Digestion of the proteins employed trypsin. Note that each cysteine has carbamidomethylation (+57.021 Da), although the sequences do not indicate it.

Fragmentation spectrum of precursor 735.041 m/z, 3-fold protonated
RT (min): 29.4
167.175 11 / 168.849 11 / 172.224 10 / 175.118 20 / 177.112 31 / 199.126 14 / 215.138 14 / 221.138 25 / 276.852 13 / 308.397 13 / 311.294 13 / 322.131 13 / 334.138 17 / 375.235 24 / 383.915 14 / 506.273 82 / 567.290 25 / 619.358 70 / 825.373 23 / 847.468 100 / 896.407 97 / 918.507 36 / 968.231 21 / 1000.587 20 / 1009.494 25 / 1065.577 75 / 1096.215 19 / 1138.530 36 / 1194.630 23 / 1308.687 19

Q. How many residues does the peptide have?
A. 19 residues long.

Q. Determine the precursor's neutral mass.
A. First m/z − 1.00728, then × 3: 2202.101 Da.

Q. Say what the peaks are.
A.
y7: 847.468
b8: 896.407
y4: 506.273
y9: 1065.577
y5: 619.358
b10: 1138.530
y8: 918.507
b5: 567.290
b9: 1009.494
y3: 375.235
y10: 1194.630
b7: 825.373
y1: 175.118
internal FAD: 334.138

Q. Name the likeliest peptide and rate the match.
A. {"TTHNIEEAIEFADILMSLR": "99%"}

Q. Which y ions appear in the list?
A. y1, y3, y4, y5, y7, y8, y9 and y10.

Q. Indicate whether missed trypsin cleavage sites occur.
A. Zero.

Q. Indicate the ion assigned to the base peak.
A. The annotation at m/z 847.468 is y7, which stands for the last 7 residues (DILMSLR), charge 1+.

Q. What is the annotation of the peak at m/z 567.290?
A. At m/z 567.290 the ion is b5, which denotes the first 5 residues (TTHNI), charge 1+.